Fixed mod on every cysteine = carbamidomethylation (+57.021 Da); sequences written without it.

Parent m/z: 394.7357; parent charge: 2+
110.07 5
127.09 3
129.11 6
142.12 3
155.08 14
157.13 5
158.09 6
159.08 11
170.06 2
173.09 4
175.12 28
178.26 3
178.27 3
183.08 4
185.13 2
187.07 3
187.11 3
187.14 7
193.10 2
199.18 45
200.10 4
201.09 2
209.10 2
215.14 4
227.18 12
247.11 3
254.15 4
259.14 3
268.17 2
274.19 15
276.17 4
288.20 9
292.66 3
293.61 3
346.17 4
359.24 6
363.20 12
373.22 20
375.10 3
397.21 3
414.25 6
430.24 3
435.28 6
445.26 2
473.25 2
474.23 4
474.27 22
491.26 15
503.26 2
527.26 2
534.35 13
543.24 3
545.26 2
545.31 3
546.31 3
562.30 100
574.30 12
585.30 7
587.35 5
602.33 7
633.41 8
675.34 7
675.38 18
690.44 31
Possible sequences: {"LLAQSTR": "99%"}
Elemental formula: C33H61N11O11
Theoretical neutral mass: 787.4552 Da
Error: +2.1 ppm
Bond coverage: 6 of 6
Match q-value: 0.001
Protein: Plasmid partitioning protein RepAa1 (repAa1, Q2K2R4)
Order taken from the database: none
Peak annotations: 175.12 = y(1), 276.17 = y(2), 363.20 = y(3), 491.26 = y(4), 562.30 = y(5), 675.38 = y(6), 227.18 = b(2), 158.09 = y(1)-NH3, 259.14 = y(2)-NH3, 346.17 = y(3)-NH3, 473.25 = y(4)-H2O, 474.23 = y(4)-NH3, 199.18 = a(2), 157.13 = internal-LA-CO, 185.13 = internal-LA, 200.10 = internal-AQ

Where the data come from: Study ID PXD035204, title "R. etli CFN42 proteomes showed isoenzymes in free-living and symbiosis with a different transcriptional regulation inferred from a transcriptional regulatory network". Derived from Rhizobium etli CFN 42. Sample details: strain: CFN42; material: free-living cells; setting: free-living culture; time: 6 h growth; medium: minimal medium with ammonium chloride and succinate. Digestion: trypsin. Measured on LTQ (HCD).